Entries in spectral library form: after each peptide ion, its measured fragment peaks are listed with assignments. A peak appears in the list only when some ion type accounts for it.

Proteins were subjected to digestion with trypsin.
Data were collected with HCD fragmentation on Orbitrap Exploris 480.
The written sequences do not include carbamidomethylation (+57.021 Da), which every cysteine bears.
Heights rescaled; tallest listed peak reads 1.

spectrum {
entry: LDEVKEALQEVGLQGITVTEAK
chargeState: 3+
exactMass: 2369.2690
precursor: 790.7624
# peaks
* 101.071[0.269] (Q immonium)
* 102.055[0.173] (E immonium)
* 129.102[0.392] (y1-H2O)
* 143.118[0.162] (int(GL-CO))
* 147.112[0.192] (y1)
* 171.113[0.155] (int(GL))
* 200.139[0.153] (y2-H2O)
* 201.123[0.152] (a2)
* 218.149[0.125] (y2)
* 229.118[0.222] (b2)
* 242.149[0.134] (int(LQ))
* 299.172[0.111] (int(GLQ))
* 329.182[0.087] (y3-H2O)
* 358.161[0.165] (b3)
* 448.239[0.243] (y4)
* 457.230[0.099] (b4)
* 513.779[0.131] (b9++)
* 547.310[0.112] (y5)
* 578.300[0.183] (b10++)
* 648.358[0.339] (y6)
* 761.441[0.128] (y7)
* 785.407[0.148] (b7)
* 818.459[1.000] (y8)
* 898.493[0.237] (b8)
* 929.490[0.228] (y9-NH3)
* 946.519[0.391] (y9)
* 1026.544[0.225] (b9)
* 1116.628[0.594] (y11)
* 1155.586[0.347] (b10)
* 1215.691[0.086] (y12)
* 1311.677[0.167] (b12)
}
Est. probability: 0.99

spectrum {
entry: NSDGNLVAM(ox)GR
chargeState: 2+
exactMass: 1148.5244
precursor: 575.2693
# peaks
* 174.087[0.422] (a2)
* 175.119[0.239] (y1)
* 184.072[0.103] (b2-H2O)
* 202.082[0.502] (b2)
* 232.141[0.200] (y2)
* 299.097[0.064] (b3-H2O)
* 317.108[0.071] (b3)
* 374.129[0.083] (b4)
* 379.174[0.161] (y3)
* 386.215[0.229] (y4-CH4SO)
* 450.212[1.000] (y4)
* 471.143[0.152] (b5-NH3)
* 485.284[0.287] (y5-CH4SO)
* 488.171[0.072] (b5)
* 549.281[0.948] (y5)
* 584.224[0.131] (b6-NH3)
* 598.369[0.160] (y6-CH4SO)
* 601.257[0.104] (b6)
* 662.365[0.421] (y6)
* 712.407[0.084] (y7-CH4SO)
* 769.432[0.235] (y8-CH4SO)
* 776.406[0.172] (y7)
* 833.429[0.372] (y8)
* 948.457[0.456] (y9)
}
Est. probability: 0.99

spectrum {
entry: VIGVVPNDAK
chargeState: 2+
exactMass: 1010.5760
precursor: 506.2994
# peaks
* 129.102[0.428] (y1-H2O)
* 130.086[0.053] (y1-NH3)
* 147.113[0.113] (y1)
* 185.165[1.000] (a2)
* 197.129[0.047] (int(VP))
* 201.123[0.064] (y2-NH3)
* 213.159[0.343] (b2)
* 256.165[0.043] (int(GVV))
* 270.181[0.196] (b3)
* 327.129[0.064] (int(PND))
* 341.254[0.082] (a4)
* 369.249[0.057] (b4)
* 527.243[0.043] (y5-NH3)
* 544.272[0.645] (y5)
* 643.340[0.283] (y6)
* 742.409[0.041] (y7)
* 799.430[0.971] (y8)
* 912.508[0.070] (y9)
}
Est. probability: 0.90

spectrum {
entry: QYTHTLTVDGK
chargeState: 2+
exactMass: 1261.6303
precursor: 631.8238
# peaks
* 101.071[0.042] (a1)
* 101.107[0.054] (K immonium)
* 110.071[0.127] (H immonium)
* 129.102[0.301] (y1-H2O)
* 130.086[0.065] (y1-NH3)
* 136.076[0.061] (Y immonium)
* 147.113[0.206] (y1)
* 186.123[0.108] (y2-H2O)
* 204.134[0.904] (y2)
* 239.114[0.068] (int(TH))
* 264.134[0.277] (a2)
* 274.119[0.091] (b2-H2O)
* 292.129[0.134] (b2)
* 319.161[0.368] (y3)
* 375.170[0.048] (b3-H2O)
* 393.180[0.061] (b3)
* 418.230[0.093] (y4)
* 435.737[0.082] (y8++)
* 477.257[0.046] (y9-H2O++)
* 486.261[0.059] (y9++)
* 513.211[0.078] (b4-NH3)
* 519.277[0.204] (y5)
* 622.821[1.000] (precursor-H2O++)
* 715.399[0.042] (y7-H2O)
* 726.362[0.045] (b6-H2O)
* 733.410[0.299] (y7)
* 744.369[0.039] (b6)
* 827.408[0.047] (b7-H2O)
* 870.465[0.224] (y8)
* 926.465[0.069] (b8-H2O)
* 971.512[0.364] (y9)
* 1041.501[0.142] (b9-H2O)
* 1042.487[0.259] (b9-NH3)
* 1059.515[0.077] (b9)
* 1116.532[0.043] (b10)
}
Est. probability: 0.99

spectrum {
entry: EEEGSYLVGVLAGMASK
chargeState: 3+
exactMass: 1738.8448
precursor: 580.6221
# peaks
* 102.055[0.181] (a1)
* 104.053[0.133] (M immonium)
* 129.102[0.322] (y1-H2O)
* 136.076[0.359] (Y immonium)
* 147.113[0.172] (y1)
* 157.097[0.135] (int(VG))
* 157.133[0.145] (int(LA-CO))
* 159.077[0.062] (int(AS))
* 185.128[0.128] (int(LA))
* 185.166[0.089] (int(LV-CO))
* 213.158[0.077] (int(LV))
* 231.097[0.053] (a2)
* 234.145[0.234] (y2)
* 241.082[0.206] (b2-H2O)
* 256.166[0.055] (int(VGV))
* 259.093[0.090] (b2)
* 260.107[0.058] (int(AGM))
* 270.182[0.103] (int(LVG))
* 284.197[0.063] (int(VLA))
* 305.182[0.167] (y3)
* 370.125[0.073] (b3-H2O)
* 421.206[0.068] (int(GSYL))
* 436.221[0.109] (y4)
* 493.243[0.741] (y5)
* 514.180[0.105] (b5-H2O)
* 564.281[1.000] (y6)
* 677.238[0.193] (b6-H2O)
* 677.365[0.936] (y7)
* 695.247[0.215] (b6)
* 776.431[0.179] (y8)
* 780.343[0.061] (a7)
* 790.326[0.227] (b7-H2O)
* 808.334[0.297] (b7)
* 833.456[0.994] (y9)
* 889.399[0.052] (b8-H2O)
* 932.533[0.164] (y10)
* 946.411[0.141] (b9-H2O)
* 964.422[0.182] (b9)
* 1045.481[0.061] (b10-H2O)
* 1063.508[0.071] (b10)
}
Est. probability: 0.99